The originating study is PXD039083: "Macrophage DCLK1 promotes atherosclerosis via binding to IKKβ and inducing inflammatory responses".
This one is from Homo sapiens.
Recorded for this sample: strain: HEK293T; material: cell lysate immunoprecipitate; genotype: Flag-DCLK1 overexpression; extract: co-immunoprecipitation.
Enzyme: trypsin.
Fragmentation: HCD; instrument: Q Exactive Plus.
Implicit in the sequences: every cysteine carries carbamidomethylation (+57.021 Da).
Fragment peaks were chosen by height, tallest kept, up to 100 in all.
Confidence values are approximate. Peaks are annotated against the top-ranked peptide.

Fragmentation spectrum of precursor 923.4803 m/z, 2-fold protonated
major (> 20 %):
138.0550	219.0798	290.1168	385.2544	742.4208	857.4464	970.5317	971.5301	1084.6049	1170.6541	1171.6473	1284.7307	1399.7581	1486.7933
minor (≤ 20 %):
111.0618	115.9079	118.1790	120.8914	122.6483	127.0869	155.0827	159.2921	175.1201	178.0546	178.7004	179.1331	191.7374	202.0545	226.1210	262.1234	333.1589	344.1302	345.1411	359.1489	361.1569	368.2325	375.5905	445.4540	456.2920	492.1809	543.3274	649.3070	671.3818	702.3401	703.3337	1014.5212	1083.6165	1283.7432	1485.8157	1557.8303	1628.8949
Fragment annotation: b2-CH4SO at 155.0827 | y1 at 175.1201 | b2 at 219.0798 | b3-CH4SO at 226.1210 | a3 at 262.1234 | b3 at 290.1168 | a4 at 333.1589 | int. AASD at 345.1411 | b4 at 361.1569 | y3-NH3 at 368.2325 | y3 at 385.2544 | y4 at 456.2920 | y5 at 543.3274 | y6 at 671.3818 | y7 at 742.4208 | y8 at 857.4464 | y9 at 970.5317 | y9 13C at 971.5301 | y10 at 1083.6165 | y11 at 1170.6541 | y12 at 1283.7432 | y14 at 1485.8157
Peptide: AM[Oxidation]AASDISLLDAQSAPLR
How sure: 90%
Alternative assignments: none close
PTMs: oxidation on M2
Calculated monoisotopic mass: 1844.9302 Da
Precursor error: +8.6 ppm
Bonds covered: 14 of 17
Protein: Beta-lactoglobulin (LGB, P02754)
Position in protein: 39-56
Specificity: one end was not made by the enzyme